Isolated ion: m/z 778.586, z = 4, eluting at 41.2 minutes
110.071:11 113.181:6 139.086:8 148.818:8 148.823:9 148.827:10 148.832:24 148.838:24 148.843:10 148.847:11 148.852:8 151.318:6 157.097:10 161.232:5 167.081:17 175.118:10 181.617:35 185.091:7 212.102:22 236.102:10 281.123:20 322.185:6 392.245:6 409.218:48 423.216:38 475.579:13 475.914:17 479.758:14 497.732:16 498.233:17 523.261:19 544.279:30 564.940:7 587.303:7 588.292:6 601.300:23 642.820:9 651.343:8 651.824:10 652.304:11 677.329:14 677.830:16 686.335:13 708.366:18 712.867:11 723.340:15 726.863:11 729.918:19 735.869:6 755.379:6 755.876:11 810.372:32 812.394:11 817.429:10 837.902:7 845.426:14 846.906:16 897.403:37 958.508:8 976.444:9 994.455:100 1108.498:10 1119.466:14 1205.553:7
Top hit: [+304.2071]-SVC[+57.0215]GHLENTS[+79.9663]VGNS[+79.9663]PNPSSAENSFR
Certainty: favoured, 70%
Next best: [+304.2071]-SVC[+57.0215]GHLENT[+79.9663]SVGNS[+79.9663]PNPSSAENSFR (outside chance, 25%)
Observed mass: 3110.315 Da
Annotated peaks for the first candidate: 110.071 (imm H), 157.097 (int(VG)), 167.081 (int(PS-H2O)), 175.118 (y1), 185.091 (int(PS)), 212.102 (int(PN)), 322.185 (y2), 392.245 (b1), 409.218 (y3), 423.216 (b5^2+), 479.758 (b6^2+), 497.732 (y9^2+), 498.233 (y9^2+ isotope), 523.261 (y4), 544.279 (b7^2+), 601.300 (b8^2+), 642.820 (b9-H2O^2+), 651.343 (b3), 651.824 (b9^2+), 652.304 (y5), 686.335 (b10-H3PO4^2+), 708.366 (b4), 723.340 (y6), 735.869 (b11-H3PO4^2+), 810.372 (y7), 817.429 (a5), 845.426 (b5), 897.403 (y8), 958.508 (b6), 976.444 (y9-H2O), 994.455 (y9), 1108.498 (y10), 1205.553 (y11)

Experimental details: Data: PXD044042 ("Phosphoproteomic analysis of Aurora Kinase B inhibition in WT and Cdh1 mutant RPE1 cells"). Species: Homo sapiens. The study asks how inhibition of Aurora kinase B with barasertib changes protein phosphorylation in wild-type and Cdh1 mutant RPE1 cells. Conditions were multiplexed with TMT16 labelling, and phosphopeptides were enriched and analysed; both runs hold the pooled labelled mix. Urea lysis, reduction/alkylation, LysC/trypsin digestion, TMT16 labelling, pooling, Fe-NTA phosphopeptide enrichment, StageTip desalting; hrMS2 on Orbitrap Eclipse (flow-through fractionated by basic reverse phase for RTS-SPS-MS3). Experimental condition: strain: RPE1; material: cells; tmt mix: wild type and Cdh1 mutant, barasertib and untreated. Protease used: trypsin. These are HCD spectra acquired on Orbitrap Eclipse.